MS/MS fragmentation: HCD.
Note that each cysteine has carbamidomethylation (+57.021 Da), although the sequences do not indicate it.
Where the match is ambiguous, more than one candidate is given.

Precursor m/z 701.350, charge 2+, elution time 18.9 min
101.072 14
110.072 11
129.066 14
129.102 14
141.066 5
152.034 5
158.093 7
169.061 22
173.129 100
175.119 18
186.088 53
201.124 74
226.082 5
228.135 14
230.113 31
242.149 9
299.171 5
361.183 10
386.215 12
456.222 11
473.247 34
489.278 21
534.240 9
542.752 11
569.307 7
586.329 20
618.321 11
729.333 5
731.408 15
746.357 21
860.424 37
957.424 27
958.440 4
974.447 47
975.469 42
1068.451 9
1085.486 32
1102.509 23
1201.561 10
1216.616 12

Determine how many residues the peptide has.
Length: 12 residues.

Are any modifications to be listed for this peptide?
Modifications to report: none.

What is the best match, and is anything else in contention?
SLVQNNCLSRPN (confidence 0.99)

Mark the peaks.
immonium Q: 101.07
a2: 173.13
b2: 201.12
VQ internal: 228.14
y2: 230.11
y3: 386.22
y4-NH3: 456.22
y4: 473.25
y9-H2O++: 542.75
y5-NH3: 569.31
y5: 586.33
y6-NH3: 729.33
y6: 746.36
y8-NH3: 957.42
y8: 974.45
y9-NH3: 1085.49
y9: 1102.51
y10: 1201.56

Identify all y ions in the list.
y2, y3, y4, y5, y6, y8, y9 and y10.

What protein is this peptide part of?
SWI/SNF complex subunit SMARCC2 (SMARCC2, Q8TAQ2), residues 130 to 141.